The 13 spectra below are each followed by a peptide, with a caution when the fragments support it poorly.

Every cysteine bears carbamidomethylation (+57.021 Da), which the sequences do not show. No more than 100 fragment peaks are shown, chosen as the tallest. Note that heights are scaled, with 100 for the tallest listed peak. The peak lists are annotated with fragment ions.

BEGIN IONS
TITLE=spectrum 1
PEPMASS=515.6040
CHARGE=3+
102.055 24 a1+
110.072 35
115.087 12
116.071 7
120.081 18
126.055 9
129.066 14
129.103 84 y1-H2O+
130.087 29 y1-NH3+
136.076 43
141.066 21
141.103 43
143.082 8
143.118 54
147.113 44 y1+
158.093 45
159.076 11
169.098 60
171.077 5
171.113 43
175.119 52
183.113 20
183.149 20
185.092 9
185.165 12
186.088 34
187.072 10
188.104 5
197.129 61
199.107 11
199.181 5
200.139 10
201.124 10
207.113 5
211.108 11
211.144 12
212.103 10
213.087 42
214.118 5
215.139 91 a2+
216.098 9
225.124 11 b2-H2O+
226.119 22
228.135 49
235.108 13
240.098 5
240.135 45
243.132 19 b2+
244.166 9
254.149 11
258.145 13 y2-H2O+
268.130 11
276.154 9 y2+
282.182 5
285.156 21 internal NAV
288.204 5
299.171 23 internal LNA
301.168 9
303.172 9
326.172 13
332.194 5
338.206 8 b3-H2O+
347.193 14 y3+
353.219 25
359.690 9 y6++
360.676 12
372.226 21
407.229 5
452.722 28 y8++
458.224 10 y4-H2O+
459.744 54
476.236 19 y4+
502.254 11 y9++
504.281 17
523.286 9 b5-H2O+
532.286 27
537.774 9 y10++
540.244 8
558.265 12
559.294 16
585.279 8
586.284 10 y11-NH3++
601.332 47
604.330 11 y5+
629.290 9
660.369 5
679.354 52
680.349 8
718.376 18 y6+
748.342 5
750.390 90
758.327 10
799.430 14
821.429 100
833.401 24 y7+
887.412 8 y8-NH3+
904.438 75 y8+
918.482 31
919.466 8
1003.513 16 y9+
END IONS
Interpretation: ELLNAVADNKEAEK at M+1
Confidence: confident
Intensity explained: 29%

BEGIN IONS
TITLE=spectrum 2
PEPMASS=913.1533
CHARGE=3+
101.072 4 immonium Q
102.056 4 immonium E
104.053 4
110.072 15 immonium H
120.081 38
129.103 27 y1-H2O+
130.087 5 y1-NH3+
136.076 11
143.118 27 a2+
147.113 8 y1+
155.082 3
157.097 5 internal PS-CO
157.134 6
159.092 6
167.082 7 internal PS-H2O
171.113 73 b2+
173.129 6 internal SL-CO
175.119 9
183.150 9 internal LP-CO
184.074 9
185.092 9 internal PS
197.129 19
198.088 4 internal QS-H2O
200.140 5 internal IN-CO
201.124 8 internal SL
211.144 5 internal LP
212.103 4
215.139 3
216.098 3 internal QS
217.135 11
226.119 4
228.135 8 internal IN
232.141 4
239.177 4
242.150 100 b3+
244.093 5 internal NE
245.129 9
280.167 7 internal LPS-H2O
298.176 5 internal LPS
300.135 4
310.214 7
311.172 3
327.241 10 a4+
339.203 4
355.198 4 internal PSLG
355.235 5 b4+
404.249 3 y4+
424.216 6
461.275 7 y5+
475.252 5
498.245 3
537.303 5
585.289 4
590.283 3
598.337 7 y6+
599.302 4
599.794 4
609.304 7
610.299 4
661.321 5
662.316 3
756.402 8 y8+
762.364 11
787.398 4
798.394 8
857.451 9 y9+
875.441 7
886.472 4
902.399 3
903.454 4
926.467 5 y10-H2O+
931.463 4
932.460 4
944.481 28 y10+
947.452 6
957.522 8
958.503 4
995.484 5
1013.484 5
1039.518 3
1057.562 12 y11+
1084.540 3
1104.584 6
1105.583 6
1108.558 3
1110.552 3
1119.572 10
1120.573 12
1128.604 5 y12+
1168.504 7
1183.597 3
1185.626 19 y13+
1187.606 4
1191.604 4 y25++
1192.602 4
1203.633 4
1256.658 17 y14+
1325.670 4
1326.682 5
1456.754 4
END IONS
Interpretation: GLALPSLGSINEQSIAGAISTGTHGSGIK at M+1
Confidence: likely
Lower-ranked matches: GLALPSLGSIN[Deamidated]EQSIAGAISTGTHGSGIK [unlikely]
Either deamidation, or the instrument picked a heavier isotope.

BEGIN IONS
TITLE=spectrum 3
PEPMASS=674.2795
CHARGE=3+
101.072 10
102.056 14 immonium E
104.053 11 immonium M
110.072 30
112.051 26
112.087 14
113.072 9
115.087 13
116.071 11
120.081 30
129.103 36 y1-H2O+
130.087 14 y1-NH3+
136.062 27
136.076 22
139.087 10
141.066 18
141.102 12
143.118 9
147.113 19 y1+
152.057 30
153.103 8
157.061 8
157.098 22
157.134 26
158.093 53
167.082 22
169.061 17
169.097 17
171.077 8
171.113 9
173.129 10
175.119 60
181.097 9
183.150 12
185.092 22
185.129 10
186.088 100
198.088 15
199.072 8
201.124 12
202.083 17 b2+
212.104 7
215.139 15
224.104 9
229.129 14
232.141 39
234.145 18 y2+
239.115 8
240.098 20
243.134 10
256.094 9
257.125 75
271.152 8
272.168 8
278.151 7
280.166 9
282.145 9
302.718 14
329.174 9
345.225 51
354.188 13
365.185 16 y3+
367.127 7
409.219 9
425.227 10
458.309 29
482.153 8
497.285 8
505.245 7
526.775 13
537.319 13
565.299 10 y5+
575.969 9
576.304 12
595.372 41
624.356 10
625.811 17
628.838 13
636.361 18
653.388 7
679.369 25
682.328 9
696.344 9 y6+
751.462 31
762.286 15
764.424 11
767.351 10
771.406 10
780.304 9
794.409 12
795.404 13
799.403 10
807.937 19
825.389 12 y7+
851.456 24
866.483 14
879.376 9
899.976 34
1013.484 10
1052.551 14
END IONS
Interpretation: SNT[Phospho]PPSPGS[Phospho]PLEMSIMSK at M+1
Confidence: unlikely
Lower-ranked matches: SNT[Phospho]PPS[Phospho]PGSPLEMSIMSK at M+1 [unlikely]; SNTPPS[Phospho]PGS[Phospho]PLEMSIMSK at M+1 [unlikely]
The site of the modification is ambiguous.

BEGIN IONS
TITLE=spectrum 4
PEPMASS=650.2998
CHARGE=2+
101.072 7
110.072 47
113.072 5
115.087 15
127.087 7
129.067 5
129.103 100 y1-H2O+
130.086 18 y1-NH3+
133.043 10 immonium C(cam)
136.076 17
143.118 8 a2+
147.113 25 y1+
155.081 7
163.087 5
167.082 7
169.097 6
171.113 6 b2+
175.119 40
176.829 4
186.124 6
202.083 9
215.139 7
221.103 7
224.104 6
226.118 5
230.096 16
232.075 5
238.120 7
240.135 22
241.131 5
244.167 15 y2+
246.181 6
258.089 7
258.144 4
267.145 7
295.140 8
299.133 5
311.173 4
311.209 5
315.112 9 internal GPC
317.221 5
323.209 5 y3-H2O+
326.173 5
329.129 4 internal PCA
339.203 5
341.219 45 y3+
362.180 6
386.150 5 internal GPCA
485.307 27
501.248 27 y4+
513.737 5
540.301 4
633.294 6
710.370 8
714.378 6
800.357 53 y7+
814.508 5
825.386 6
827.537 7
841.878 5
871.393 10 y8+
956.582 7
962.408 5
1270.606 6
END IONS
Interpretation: IGPCAPSDCPPK at M+1
Confidence: confident
Intensity explained: 44%

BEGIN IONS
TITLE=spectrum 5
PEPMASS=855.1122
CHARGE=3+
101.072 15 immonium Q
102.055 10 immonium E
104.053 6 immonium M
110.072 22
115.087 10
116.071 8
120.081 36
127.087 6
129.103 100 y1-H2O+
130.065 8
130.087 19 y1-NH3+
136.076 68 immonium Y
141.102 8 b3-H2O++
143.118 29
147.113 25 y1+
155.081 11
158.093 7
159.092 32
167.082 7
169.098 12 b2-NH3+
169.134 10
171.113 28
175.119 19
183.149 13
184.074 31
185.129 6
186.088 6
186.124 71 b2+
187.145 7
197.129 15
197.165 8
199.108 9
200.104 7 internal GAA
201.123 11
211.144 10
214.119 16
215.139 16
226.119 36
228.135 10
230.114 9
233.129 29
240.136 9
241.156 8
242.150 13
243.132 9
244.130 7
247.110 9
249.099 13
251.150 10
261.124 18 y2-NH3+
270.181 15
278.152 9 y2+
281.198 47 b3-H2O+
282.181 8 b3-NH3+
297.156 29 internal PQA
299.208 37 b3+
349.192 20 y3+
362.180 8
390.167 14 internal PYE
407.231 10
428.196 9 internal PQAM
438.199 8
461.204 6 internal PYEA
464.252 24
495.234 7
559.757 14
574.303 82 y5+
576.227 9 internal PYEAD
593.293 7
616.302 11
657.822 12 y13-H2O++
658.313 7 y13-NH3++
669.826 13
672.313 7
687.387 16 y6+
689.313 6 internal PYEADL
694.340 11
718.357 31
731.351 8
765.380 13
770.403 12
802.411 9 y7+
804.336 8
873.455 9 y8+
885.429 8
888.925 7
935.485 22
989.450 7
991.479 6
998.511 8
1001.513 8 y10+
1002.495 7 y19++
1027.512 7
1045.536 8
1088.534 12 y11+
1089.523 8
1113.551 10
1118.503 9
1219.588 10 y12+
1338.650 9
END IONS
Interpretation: GKLPYEADLDKLMSGAADIPQAMK at M+1
Confidence: probable
Intensity explained: 46%

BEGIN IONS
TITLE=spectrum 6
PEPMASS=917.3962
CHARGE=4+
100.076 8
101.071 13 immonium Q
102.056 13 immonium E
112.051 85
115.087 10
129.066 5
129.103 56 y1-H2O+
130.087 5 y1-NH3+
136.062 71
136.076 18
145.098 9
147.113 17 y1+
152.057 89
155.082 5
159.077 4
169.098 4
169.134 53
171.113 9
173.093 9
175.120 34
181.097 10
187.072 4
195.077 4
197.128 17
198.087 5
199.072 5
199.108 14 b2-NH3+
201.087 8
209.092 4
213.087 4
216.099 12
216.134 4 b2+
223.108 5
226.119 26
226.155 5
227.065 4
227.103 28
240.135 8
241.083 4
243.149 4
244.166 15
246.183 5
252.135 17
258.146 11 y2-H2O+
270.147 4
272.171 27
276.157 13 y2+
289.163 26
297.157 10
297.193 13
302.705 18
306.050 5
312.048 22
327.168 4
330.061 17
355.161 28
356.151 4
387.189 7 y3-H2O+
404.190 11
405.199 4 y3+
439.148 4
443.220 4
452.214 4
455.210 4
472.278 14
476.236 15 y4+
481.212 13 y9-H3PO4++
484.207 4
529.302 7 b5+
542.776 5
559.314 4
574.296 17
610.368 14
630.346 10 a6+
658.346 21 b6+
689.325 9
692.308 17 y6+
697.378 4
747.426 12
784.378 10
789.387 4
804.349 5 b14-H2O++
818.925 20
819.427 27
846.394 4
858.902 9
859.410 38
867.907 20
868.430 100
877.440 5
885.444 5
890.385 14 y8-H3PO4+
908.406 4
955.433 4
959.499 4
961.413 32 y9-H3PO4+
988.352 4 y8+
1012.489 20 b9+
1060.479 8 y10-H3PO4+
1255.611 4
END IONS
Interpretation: SKLEAEPEQPEEEEEKPEQEAAVAS[Phospho]ESEAEEK at M+1
Confidence: likely
Lower-ranked matches: SKLEAEPEQPEEEEEKPEQ[Deamidated]EAAVAS[Phospho]ESEAEEK [unlikely]
Either deamidation, or the instrument picked a heavier isotope.

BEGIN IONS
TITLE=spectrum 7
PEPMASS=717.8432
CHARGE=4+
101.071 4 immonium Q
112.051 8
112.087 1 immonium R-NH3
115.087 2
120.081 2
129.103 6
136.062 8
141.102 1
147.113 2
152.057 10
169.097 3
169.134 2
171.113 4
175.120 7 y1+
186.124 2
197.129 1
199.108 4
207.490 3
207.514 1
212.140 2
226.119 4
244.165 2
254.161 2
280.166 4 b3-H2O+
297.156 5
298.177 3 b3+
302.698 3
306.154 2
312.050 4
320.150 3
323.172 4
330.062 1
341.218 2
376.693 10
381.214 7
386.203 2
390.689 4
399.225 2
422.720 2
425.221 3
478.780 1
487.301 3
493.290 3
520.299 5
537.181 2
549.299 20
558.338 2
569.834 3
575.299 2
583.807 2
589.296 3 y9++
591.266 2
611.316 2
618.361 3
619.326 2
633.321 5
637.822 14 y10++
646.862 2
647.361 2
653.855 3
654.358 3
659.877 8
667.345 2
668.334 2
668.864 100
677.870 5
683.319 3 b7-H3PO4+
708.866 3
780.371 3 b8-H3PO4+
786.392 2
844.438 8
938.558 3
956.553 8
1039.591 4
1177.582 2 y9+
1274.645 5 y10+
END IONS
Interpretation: LPSANMS[Phospho]PPPPQPAQPPQQQQQQHR at M+1
Confidence: probable
Intensity explained: 13%

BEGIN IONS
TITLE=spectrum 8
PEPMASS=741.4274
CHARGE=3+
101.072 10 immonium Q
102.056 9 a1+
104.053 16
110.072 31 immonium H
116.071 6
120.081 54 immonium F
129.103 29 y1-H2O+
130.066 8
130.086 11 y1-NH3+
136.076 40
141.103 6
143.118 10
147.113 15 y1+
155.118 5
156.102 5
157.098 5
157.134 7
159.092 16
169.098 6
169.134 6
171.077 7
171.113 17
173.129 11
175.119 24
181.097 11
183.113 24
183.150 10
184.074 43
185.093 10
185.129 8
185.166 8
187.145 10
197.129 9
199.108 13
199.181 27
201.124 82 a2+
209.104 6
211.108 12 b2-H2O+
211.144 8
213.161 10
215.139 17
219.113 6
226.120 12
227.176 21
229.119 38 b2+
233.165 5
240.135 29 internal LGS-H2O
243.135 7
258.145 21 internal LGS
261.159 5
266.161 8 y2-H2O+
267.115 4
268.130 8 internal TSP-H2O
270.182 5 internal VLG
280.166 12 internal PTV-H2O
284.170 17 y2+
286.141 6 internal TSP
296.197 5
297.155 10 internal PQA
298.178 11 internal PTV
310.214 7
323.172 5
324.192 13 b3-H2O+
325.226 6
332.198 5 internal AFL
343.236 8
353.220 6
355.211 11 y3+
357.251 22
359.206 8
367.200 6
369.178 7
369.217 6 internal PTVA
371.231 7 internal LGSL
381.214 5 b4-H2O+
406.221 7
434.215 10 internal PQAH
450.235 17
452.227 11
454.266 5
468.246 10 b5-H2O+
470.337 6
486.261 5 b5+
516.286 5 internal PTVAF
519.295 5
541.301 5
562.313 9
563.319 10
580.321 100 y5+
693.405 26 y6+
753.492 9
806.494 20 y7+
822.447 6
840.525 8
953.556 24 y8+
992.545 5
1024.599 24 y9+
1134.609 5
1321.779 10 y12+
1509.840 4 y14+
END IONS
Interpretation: EVLGSLITSPTVAFLLPQAHK at M+1
Confidence: confident
Intensity explained: 52%

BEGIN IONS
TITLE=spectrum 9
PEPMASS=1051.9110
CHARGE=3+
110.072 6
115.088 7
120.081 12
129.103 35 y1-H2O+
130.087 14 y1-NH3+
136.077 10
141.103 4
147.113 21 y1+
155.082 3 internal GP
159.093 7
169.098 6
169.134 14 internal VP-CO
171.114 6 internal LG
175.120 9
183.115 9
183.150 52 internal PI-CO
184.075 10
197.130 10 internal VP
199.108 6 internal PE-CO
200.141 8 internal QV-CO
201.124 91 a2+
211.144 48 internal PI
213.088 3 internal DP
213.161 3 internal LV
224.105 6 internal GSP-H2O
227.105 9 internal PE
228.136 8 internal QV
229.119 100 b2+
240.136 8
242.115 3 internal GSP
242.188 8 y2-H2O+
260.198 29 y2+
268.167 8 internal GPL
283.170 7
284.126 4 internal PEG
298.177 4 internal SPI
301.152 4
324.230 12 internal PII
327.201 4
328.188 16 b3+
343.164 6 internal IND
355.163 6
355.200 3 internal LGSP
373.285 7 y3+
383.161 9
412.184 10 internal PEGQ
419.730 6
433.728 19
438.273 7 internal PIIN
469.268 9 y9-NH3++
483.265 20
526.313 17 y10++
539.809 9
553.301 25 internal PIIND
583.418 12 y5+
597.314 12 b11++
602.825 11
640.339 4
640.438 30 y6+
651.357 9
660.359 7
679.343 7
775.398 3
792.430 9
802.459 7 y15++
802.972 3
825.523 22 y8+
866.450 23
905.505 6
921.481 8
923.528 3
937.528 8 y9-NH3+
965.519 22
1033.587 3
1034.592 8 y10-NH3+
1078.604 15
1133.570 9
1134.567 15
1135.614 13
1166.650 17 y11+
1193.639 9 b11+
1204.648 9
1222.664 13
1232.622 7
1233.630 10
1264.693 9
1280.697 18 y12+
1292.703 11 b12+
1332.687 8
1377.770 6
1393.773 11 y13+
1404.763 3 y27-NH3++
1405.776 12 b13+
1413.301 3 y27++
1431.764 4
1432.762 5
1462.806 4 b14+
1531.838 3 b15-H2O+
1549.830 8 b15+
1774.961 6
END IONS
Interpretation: DLVPVGDRVNQVLGSPIINDPEGQGPLILK at M+1
Confidence: confident
Intensity explained: 66%

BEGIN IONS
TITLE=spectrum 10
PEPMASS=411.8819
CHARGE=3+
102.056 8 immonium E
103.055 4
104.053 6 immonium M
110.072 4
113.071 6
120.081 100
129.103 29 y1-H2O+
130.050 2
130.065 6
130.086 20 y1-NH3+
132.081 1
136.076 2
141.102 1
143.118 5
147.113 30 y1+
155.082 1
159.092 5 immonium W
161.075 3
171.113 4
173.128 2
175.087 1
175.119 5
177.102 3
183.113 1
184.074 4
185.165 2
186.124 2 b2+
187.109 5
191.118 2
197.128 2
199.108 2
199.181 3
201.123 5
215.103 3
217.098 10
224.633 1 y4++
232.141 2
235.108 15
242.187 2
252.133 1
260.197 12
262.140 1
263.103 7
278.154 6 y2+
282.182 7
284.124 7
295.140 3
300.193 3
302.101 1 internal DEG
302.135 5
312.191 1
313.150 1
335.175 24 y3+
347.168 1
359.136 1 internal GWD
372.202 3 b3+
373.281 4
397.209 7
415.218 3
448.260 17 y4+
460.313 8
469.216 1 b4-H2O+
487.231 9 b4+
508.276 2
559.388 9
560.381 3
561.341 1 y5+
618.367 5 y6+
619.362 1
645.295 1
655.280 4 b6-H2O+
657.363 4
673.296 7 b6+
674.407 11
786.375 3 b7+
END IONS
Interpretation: KGWDEGLLGMK
Confidence: confident
Intensity explained: 37%
Termini: one end was not made by the enzyme

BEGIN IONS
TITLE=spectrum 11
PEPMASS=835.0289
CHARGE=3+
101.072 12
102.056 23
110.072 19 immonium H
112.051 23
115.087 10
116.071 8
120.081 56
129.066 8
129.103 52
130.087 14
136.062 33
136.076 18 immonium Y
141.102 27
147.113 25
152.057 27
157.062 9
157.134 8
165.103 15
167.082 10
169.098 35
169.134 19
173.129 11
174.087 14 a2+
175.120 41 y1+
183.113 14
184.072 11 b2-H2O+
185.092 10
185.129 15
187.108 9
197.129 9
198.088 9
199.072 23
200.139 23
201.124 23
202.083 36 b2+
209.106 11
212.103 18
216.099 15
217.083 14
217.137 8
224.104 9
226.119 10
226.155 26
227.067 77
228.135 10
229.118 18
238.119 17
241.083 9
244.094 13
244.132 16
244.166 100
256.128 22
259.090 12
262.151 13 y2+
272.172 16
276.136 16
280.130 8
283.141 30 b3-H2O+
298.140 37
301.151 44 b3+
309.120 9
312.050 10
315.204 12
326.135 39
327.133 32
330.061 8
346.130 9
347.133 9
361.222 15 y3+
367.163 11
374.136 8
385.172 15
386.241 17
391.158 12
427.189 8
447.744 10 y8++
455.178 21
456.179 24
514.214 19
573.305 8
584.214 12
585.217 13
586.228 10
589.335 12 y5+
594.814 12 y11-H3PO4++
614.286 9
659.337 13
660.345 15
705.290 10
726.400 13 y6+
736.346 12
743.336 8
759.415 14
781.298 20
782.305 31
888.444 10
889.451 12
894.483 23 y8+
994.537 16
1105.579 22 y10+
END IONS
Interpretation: NSVLSNYSS[Phospho]PST[Phospho]PNPAHLDVSR at M+1
Confidence: possible
Lower-ranked matches: NSVLSNYSSPS[Phospho]T[Phospho]PNPAHLDVSR at M+1 [unlikely]; NSVLSNYS[Phospho]SPST[Phospho]PNPAHLDVSR at M+1 [unlikely]; NSVLS[Phospho]NYSSPST[Phospho]PNPAHLDVSR at M+1 [unlikely]
The site of the modification is ambiguous.

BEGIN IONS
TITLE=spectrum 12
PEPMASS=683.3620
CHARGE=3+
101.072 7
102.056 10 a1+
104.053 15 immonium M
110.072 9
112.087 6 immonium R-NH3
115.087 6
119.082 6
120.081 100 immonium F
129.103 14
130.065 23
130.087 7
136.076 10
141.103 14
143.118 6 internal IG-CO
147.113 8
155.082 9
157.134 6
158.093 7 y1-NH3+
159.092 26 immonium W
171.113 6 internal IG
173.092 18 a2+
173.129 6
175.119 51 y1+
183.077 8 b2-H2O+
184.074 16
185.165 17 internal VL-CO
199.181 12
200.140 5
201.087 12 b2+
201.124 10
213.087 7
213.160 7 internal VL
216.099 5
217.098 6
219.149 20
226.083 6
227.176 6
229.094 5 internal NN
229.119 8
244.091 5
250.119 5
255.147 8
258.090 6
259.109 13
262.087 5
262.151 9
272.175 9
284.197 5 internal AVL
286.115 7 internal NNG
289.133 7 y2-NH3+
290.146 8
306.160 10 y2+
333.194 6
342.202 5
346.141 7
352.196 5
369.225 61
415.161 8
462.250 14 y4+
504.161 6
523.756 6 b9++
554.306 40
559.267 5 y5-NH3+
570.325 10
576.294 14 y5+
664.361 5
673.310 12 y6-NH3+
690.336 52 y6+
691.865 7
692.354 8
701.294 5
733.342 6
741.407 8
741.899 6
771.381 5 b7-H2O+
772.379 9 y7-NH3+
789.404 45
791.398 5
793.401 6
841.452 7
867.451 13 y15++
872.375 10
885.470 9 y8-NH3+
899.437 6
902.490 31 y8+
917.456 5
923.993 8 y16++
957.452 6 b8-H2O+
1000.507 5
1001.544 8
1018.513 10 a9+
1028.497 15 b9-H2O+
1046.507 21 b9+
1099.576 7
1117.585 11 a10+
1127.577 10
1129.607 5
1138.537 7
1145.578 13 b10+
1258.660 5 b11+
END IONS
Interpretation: EAIGDRFWAVLVNNGVMR at M+1
Confidence: confident
Intensity explained: 49%

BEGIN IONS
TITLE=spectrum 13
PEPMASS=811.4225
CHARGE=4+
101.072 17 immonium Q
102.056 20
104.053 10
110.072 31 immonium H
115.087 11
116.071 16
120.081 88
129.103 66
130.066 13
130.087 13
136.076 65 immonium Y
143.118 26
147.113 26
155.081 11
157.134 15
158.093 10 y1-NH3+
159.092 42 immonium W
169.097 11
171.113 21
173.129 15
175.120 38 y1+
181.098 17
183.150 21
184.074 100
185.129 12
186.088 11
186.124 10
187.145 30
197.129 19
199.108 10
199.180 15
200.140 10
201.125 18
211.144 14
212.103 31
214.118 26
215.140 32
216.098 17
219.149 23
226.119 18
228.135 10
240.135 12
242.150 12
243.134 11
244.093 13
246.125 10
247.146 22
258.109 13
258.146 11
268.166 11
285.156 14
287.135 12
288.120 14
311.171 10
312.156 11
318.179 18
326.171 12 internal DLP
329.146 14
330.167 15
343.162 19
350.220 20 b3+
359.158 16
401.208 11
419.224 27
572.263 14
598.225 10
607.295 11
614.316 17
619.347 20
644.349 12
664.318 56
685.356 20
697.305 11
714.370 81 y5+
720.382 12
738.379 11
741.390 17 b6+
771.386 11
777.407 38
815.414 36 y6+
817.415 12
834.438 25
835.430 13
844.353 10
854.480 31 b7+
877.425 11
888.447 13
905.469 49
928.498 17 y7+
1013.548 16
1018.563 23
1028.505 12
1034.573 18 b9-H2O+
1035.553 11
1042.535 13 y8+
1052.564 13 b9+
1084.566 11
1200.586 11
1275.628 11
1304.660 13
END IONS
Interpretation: LVHIYDLPTLATALSSADSASANITPWQQR at M+3
Confidence: probable
Intensity explained: 23%

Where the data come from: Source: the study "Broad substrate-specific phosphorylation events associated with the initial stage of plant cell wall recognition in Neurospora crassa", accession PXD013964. Sample organism: Neurospora crassa. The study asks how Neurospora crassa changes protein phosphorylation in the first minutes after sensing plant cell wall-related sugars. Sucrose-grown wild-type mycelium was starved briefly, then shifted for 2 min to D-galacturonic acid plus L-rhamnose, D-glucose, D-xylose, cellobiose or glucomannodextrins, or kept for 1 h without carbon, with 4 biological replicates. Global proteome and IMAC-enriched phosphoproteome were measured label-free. Protease used: trypsin. Analysis was carried out on Q Exactive.